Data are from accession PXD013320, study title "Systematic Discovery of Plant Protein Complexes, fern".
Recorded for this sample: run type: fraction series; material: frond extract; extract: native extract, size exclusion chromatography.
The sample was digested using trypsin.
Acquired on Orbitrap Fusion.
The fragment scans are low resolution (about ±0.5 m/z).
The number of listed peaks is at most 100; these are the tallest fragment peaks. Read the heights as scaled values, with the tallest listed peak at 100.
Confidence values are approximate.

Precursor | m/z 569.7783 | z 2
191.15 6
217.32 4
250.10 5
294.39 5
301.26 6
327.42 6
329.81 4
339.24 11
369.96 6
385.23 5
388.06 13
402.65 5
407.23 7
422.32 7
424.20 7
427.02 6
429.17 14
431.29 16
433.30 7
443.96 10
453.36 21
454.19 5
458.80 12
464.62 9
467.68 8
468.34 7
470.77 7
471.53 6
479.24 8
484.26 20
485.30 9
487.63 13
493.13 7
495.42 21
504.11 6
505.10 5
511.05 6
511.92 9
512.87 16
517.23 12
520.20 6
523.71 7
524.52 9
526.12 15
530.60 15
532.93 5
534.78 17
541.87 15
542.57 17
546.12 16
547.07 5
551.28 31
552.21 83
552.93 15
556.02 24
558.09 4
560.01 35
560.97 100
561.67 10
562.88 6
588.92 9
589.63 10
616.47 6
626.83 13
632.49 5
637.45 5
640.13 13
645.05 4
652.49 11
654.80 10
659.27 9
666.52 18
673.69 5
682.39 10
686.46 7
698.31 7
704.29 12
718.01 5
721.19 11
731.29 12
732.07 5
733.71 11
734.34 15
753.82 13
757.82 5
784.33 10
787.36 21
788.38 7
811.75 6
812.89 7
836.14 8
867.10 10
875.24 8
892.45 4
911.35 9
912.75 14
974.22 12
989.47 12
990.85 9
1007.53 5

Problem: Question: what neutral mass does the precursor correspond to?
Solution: Evaluating 2 × (m/z − 1.00728) gives 1137.542 Da.

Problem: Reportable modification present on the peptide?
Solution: No, none to report.

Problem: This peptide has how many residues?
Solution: 10 residues long.

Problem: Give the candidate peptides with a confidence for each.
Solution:
* KLLEMATSDM | 95%

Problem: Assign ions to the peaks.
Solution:
  484.26 b4
  485.30 b4 M+1
  560.97 prec-H2O++
  686.46 b6
  784.33 y7
  787.36 b7
  788.38 b7 M+1
  989.47 b9

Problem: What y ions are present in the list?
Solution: y7.

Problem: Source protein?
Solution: Thioredoxin domain-containing protein (KP509_31G065000, A0A8T2R0Z6), residues 125 to 134.